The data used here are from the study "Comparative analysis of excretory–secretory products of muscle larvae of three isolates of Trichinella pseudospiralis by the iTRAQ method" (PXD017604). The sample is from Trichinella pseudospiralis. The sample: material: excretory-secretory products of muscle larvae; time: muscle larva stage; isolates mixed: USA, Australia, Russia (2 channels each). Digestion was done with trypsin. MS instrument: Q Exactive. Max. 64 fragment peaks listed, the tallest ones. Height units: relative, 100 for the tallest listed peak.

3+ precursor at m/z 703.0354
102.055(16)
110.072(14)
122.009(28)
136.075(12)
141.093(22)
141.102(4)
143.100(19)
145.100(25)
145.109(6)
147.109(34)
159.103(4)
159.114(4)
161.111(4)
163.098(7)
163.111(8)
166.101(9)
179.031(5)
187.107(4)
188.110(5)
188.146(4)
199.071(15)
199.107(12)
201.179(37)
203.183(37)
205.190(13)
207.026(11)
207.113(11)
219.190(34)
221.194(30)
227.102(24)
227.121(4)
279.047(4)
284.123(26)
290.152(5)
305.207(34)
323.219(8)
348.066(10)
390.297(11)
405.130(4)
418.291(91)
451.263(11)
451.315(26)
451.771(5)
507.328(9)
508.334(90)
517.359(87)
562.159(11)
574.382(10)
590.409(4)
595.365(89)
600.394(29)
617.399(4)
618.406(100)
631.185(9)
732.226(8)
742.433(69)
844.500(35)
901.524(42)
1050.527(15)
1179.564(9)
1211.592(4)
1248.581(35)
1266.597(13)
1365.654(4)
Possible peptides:
  [+304.2054]-IVTPEGC[+45.9877]ESVFSGK[+304.2054] - firm, 99%
Mods: an iTRAQ 8-plex tag on the N-terminus, methylthio (MMTS) blocking on C7 and an iTRAQ 8-plex tag on K14; Chemical formula: C78[13C]14H151N21[15N]2O28S2; Calculated monoisotopic mass: 2106.0951 Da; Precursor error: -5.1 ppm; Cleavages seen: 12 of 13; Measured neutral mass: 2106.084 Da; Residues whose order the peaks leave open: P4-E5
Ion assignments:
102.06	imm E
179.03	GC[+45.9877]-CO internal
187.11	SV internal
199.11	TP internal
207.03	GC[+45.9877] internal
227.10	PE internal
284.12	PEG internal
305.21	cleaved tag
390.30	a1
418.29	b1
451.32	y1
508.33	y2
517.36	b2
562.16	PEGC[+45.9877]E internal
590.41	a3
595.37	y3
600.39	b3-H2O
618.41	b3
742.43	y4
844.50	b5
901.52	b6
1050.53	b7
1179.56	b8
1248.58	b9-H2O
1266.60	b9
1365.65	b10